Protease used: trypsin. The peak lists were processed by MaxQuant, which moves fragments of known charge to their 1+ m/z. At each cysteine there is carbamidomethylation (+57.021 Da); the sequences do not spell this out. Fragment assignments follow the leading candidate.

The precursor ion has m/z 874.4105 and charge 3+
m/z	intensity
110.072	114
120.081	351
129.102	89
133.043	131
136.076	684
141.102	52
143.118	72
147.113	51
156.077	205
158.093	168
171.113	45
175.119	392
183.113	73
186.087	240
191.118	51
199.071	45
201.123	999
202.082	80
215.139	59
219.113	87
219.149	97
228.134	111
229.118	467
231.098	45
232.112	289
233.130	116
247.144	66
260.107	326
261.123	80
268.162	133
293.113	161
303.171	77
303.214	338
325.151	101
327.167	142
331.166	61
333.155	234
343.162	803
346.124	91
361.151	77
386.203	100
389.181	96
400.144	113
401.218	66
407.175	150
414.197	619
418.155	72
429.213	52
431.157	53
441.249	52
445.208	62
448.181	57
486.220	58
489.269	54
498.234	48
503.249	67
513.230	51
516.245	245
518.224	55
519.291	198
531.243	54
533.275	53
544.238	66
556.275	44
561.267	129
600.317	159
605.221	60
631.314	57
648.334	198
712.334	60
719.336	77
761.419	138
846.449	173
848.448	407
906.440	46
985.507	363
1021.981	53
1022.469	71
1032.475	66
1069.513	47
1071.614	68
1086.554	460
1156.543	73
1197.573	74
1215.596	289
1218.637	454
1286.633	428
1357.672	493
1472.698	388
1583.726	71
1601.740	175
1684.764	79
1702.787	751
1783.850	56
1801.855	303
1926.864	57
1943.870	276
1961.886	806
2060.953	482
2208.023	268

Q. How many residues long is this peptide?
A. A total of 23 residues.

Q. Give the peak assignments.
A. y1 (175.119), y2 (303.214), y4 (519.291), y5 (648.334), y6 (761.419), y7 (848.448), y8 (985.507), y9 (1086.554), y10 (1215.596), y11 (1286.633), y12 (1357.672), y13 (1472.698), y14 (1601.740), y15 (1702.787), y16 (1801.855), y17 (1961.886), y18 (2060.953), y19 (2208.023), b2 (229.118), b3 (343.162), b4 (414.197), b5 (561.267), y1-NH3 (158.093), y14-H2O (1583.726), y15-H2O (1684.764), y16-H2O (1783.850), y17-H2O (1943.870), y18-H2O 2+ (1021.981), y18-NH3 2+ (1022.469), b3-H2O (325.151), b5-NH3 (544.238), a2 (201.123), a4 (386.203), a5 (533.275), int(NA) (186.087), int(AF-CO) (191.118), int(AF) (219.113), int(FV-CO) (219.149), int(LN) (228.134), int(TE) (231.098), int(VC-CO) (232.112), int(FV) (247.144), int(VC) (260.107), int(NAF) (333.155), int(TED) (346.124), int(CVT) (361.151), int(FVC) (407.175), immonium H (110.072), immonium F (120.081), immonium C(cam) (133.043)

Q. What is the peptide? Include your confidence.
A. DLNAFVCVTEDAAETHSIESEKR, 0.98